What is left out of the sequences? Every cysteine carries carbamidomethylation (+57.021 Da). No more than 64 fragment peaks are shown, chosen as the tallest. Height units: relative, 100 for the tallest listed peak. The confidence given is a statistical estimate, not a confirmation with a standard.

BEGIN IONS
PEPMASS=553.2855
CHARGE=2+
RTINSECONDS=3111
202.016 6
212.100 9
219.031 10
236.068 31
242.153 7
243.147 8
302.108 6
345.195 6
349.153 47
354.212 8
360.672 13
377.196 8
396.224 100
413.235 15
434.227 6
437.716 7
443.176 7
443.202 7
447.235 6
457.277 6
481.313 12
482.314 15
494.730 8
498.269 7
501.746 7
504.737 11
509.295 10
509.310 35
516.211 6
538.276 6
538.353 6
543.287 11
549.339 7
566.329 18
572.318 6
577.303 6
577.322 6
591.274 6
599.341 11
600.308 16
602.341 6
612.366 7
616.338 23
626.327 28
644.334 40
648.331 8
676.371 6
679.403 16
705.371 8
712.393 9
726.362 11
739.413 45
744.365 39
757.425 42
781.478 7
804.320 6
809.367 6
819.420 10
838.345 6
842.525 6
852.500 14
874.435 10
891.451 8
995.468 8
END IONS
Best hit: LTFPGGALIGC
Estimated confidence: 99%
Molecular formula: C50H80N12O14S
Backbone bonds with an ion: 5 of 10
Observed mass: 1104.556 Da
Cleavage: one end was not made by the enzyme
Residues the ladder does not order: L1-T2, P4-A7, G10-C11
Labelled peaks:
  396.224 int PGGAL
  349.153 y3
  739.413 b8-H2O
  757.425 b8
  644.334 b7
  744.365 y8
  236.068 y2
  626.327 b7-H2O
  616.338 a7
  852.500 b9-H2O
  212.100 int PGG
  891.451 y9
  498.269 b5-H2O

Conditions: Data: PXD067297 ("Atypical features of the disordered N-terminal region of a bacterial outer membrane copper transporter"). The analysed material came from Caulobacter vibrioides NA1000. Proteolytic enzyme: trypsin. MS used: timsTOF Pro.